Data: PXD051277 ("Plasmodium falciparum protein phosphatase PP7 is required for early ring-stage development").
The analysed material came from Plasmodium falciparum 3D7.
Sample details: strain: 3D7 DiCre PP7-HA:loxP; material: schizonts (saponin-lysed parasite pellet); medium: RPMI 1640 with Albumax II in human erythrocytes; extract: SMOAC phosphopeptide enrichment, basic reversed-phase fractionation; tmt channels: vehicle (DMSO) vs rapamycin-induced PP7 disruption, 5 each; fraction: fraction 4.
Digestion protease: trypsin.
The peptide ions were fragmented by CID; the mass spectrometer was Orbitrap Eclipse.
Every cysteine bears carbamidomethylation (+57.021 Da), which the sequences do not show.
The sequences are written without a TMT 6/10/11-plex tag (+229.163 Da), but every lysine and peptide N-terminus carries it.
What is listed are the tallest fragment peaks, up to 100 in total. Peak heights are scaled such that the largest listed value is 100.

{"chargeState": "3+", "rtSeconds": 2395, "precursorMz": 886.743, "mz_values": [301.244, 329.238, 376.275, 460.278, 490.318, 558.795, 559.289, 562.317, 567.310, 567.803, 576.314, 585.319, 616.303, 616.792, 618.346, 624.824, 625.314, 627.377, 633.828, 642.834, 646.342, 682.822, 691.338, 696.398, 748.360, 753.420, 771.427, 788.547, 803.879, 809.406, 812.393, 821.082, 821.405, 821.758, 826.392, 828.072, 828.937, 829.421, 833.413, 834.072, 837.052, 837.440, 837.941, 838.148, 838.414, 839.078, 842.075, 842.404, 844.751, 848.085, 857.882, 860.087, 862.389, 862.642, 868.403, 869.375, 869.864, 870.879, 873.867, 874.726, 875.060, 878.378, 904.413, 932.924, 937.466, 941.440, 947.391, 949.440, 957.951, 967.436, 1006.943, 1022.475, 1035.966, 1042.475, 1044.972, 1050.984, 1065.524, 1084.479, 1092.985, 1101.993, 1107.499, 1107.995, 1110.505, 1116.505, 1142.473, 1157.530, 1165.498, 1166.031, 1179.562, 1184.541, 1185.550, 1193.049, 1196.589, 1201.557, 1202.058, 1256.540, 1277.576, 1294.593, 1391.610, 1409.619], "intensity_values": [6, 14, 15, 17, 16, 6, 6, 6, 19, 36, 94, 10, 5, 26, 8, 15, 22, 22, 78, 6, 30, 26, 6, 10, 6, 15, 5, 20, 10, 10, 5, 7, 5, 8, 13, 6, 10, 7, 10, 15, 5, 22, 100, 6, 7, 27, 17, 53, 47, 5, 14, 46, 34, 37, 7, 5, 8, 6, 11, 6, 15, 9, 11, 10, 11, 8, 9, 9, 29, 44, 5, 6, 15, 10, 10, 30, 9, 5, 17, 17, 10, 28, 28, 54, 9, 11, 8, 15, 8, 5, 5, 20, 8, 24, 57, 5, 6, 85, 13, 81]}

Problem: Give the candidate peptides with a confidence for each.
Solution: VMGEYQQNDDQNRGS(+79.97)HNK
Chance of being right: 99%
Runners-up: none found

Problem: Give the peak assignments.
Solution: 376.275 [y1] | 490.318 [y2] | 627.377 [y3] | 682.822 [y9++] | 1006.943 [y14++] | 1165.498 [y17++] | 329.238 [b1] | 460.278 [b2] | 646.342 [b4] | 809.406 [b5] | 937.466 [b6] | 1065.524 [b7] | 1179.562 [b8] | 1294.593 [b9] | 1409.619 [b10] | 904.413 [b13++] | 932.924 [b14++] | 696.398 [y4-H3PO4] | 753.420 [y5-H3PO4] | 576.314 [y8-H3PO4++] | 616.303 [y8-H2O++] | 616.792 [y8-NH3++] | 633.828 [y9-H3PO4++] | 691.338 [y10-H3PO4++] | 748.360 [y11-H3PO4++] | 812.393 [y12-H3PO4++] | 957.951 [y14-H3PO4++] | 1022.475 [y15-H3PO4++] | 1050.984 [y16-H3PO4++] | 1116.505 [y17-H3PO4++] | 1277.576 [b9-NH3] | 1391.610 [b10-H2O] | 967.436 [b15-H3PO4++] | 1035.966 [b16-H3PO4++] | 1092.985 [b17-H3PO4++] | 301.244 [a1] | 618.346 [a4]

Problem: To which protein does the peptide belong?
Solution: Bromodomain protein, putative (PF3D7_1475600, Q8IK82), residues 359 to 376.

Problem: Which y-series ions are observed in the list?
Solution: y1, y2, y3, y9, y14 and y17.